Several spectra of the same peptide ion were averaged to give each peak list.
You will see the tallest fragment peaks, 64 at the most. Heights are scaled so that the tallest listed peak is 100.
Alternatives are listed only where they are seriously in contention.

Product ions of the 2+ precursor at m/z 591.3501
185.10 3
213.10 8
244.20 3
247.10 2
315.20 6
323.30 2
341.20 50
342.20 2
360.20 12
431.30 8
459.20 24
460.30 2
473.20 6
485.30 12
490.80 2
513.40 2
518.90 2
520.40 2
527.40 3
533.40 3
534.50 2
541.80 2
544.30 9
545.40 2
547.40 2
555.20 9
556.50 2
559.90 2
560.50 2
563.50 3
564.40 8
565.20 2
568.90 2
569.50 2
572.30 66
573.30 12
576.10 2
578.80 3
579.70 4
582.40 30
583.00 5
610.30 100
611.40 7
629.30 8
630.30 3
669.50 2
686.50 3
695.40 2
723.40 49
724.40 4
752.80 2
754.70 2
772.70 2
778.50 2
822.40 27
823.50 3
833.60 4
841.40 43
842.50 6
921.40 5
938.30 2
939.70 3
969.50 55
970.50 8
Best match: VLFVIPGDPPK
Conf.: very strong, 99%
PTMs: none; Monoisotopic mass: 1180.6856 Da; Share of listed intensity explained: 81%; Backbone bonds with an ion: 6 of 10
Peak identities: 185.10 is a2 | 213.10 is b2 | 244.20 is y2 | 341.20 is y3 | 360.20 is b3 | 431.30 is a4 | 459.20 is b4 | 460.30 is b4 M+1 | 485.30 is y9^2 | 544.30 is a5 | 572.30 is b5 | 573.30 is b5 M+1 | 582.40 is p-H2O^2 | 610.30 is y6 | 611.40 is y6 M+1 | 723.40 is y7 | 724.40 is y7 M+1 | 822.40 is y8 | 841.40 is b8 | 842.50 is b8 M+1 | 969.50 is y9 | 970.50 is y9 M+1

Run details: Sample organism: Schizosaccharomyces pombe. The spectra were recorded with CID fragmentation. Fragment masses are of low resolution, good to about 0.5 m/z.